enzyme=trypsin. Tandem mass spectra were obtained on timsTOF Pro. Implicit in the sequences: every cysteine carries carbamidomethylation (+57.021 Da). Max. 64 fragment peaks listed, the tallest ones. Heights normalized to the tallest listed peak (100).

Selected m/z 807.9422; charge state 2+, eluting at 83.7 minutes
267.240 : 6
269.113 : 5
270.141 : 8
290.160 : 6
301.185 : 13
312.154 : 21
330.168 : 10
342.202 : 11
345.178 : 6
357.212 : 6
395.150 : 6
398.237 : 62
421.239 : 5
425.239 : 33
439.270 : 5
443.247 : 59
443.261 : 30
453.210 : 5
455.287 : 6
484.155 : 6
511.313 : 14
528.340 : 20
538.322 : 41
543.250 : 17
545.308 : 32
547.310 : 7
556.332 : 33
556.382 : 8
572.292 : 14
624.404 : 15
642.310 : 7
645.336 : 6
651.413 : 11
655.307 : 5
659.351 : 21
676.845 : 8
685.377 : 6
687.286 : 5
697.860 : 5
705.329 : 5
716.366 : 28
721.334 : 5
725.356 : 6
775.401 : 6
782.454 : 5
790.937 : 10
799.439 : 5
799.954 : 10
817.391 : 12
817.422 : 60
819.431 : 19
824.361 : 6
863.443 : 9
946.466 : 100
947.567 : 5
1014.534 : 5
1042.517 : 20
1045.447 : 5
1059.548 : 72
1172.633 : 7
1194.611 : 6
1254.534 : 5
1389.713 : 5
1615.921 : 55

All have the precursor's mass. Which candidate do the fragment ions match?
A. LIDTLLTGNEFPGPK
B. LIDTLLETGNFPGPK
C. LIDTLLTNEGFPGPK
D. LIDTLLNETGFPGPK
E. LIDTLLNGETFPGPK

Answer B: LIDTLLETGNFPGPK. Per candidate, the matched b and y ions number 9 for A, 12 for B, 9 for C, 9 for D and 10 for E.

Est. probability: 99%
Assigned peaks:
301.185	y3+
312.154	int. IDT-H2O
330.168	int. IDT
342.202	b3+
398.237	y4+
425.239	b4-H2O+
443.247	b4+
528.340	a5+
538.322	b5-H2O+
545.308	y5+
556.332	b5+
651.413	b6-H2O+
659.351	y6+
716.366	y7+
799.439	parent-NH3++
817.422	y8+
946.466	y9+
1042.517	y10-NH3+
1059.548	y10+
1172.633	y11+